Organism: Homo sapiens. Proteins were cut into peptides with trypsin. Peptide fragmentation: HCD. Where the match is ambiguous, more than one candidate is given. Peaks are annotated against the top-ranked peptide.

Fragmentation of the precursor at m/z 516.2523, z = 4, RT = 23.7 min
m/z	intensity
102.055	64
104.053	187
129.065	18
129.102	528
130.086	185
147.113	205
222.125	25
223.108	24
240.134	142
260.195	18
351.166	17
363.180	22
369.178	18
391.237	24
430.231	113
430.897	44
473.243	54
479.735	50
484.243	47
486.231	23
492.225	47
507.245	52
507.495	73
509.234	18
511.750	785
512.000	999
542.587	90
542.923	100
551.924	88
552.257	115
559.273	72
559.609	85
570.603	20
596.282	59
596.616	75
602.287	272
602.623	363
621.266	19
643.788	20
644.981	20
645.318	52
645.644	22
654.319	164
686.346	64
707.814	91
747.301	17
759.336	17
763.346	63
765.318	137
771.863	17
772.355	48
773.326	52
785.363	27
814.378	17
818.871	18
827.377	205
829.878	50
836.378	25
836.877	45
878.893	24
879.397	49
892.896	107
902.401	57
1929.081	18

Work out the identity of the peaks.
147.113 y1, 260.195 y2, 391.237 y3, 430.231 y10^3+, 473.243 y11^3+, 559.273 y13^3+, 602.287 y14^3+, 644.981 y15^3+, 772.355 b12^2+, 836.378 b13^2+, 129.102 y1-H2O, 130.086 y1-NH3, 240.134 b2-H2O, 369.178 b3-H2O, 763.346 b12-H2O^2+, 827.377 b13-H2O^2+, 892.896 b14-H2O^2+, 102.055 a1, 511.750 precursor-H2O^4+, 512.000 precursor-NH3^4+, 104.053 immonium M, 559.609 y13^3+ iso1, 602.623 y14^3+ iso1, 836.877 b13^2+ iso1

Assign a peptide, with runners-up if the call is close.
EKEEEEQRRAEEQMLK (0.99)
Another precursor seems to contribute: EREAPAMGSEEGMR (3+), giving 363.180 y3, 486.231 b4, 492.225 y4, 621.266 y5, 654.319 b6, 765.318 y7, 785.363 b7